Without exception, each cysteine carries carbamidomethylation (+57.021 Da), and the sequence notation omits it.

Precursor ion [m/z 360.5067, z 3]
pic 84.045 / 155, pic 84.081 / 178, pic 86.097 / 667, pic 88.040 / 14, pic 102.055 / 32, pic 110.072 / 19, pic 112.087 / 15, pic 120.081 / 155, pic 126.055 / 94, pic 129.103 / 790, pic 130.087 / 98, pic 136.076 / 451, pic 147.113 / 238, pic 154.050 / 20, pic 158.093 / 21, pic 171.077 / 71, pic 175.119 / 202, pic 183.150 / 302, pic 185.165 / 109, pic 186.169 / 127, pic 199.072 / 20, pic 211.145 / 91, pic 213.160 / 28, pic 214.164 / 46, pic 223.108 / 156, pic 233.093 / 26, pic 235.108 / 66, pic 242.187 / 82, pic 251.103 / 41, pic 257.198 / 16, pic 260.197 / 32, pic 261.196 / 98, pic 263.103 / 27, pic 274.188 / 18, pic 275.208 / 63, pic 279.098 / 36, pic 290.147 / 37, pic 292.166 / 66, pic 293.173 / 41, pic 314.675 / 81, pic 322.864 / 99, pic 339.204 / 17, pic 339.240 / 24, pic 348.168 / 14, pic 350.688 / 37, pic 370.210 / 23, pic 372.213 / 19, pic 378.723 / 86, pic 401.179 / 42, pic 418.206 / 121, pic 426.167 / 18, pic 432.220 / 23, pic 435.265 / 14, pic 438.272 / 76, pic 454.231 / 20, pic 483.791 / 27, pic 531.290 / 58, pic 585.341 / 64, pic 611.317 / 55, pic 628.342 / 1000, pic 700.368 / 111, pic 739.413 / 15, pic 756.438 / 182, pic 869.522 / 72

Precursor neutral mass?
Computed: 1078.498 Da. Method: (m/z − 1.00728) × 3.

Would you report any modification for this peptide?
Modified: yes (deamidation on N4).

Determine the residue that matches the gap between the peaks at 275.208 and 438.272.
Gap of 163.064 observed, consistent with residue mass 163.063 for tyrosine (Y).

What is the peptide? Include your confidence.
ESYN[Deamidated]FYKK [confident]

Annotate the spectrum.
84.045 → imm. E-H2O
84.081 → imm. K-NH3
102.055 → a1
120.081 → imm. F
129.103 → y1-H2O
130.087 → y1-NH3
136.076 → imm. Y
147.113 → y1
199.072 → b2-H2O
257.198 → y2-H2O
275.208 → y2
293.173 → y4++
350.688 → y5++
432.220 → y6++
438.272 → y3
585.341 → y4
700.368 → y5

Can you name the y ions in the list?
y1, y2, y3, y4, y5 and y6.

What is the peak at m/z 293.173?
m/z 293.173, ion y4++, the last 4 residues (FYKK), charge 2+.

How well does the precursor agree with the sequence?
From the calculated m/z, 360.5063, an error of +1.1 ppm follows.